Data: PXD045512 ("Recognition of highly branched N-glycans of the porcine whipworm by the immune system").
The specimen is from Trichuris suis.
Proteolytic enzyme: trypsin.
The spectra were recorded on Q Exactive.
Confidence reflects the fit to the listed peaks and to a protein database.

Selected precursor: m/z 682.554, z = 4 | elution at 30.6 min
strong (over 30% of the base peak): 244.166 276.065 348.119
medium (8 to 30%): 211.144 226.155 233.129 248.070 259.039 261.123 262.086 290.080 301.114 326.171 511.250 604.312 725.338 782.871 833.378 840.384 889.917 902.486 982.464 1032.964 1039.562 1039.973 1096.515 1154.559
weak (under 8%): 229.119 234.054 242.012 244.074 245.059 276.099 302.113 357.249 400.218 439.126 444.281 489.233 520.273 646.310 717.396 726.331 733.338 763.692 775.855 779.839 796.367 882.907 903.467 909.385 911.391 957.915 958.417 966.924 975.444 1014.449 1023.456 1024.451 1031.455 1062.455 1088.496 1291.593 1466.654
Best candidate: DC[Carbamidomethyl]YPLDGQVDVC[Propionamide]HDHGQIC[Carbamidomethyl]SLPK - fairly confident
Mods: carbamidomethylation on C2, propionamide on C12 and carbamidomethylation on C19
Formula: C114H175N33O39S3
Calculated monoisotopic mass: 2726.1887 Da
Matched intensity: 63%
Observed mass: 2726.187 Da
Fragment ions:
- 244.17: y2
- 357.25: y3
- 444.28: y4
- 604.31: y5
- 717.40: y6
- 520.27: y9(2+)
- 1154.56: y10
- 646.31: y11(2+)
- 733.34: y12(2+)
- 782.87: y13(2+)
- 840.38: y14(2+)
- 889.92: y15(2+)
- 982.46: y17(2+)
- 1039.97: y18(2+)
- 1096.52: y19(2+)
- 763.69: y20(3+)
- 276.07: b2
- 439.13: b3
- 1062.46: b18(2+)
- 226.16: y2-H2O
- 1031.46: y18-NH3(2+)
- 248.07: a2
- 211.14: PL internal
- 229.12: LD internal
- 233.13: YP-CO internal
- 261.12: YP internal
- 301.11: DGQ internal
- 326.17: PLD internal
- 489.23: YPLD internal
- 511.25: PLDGQ internal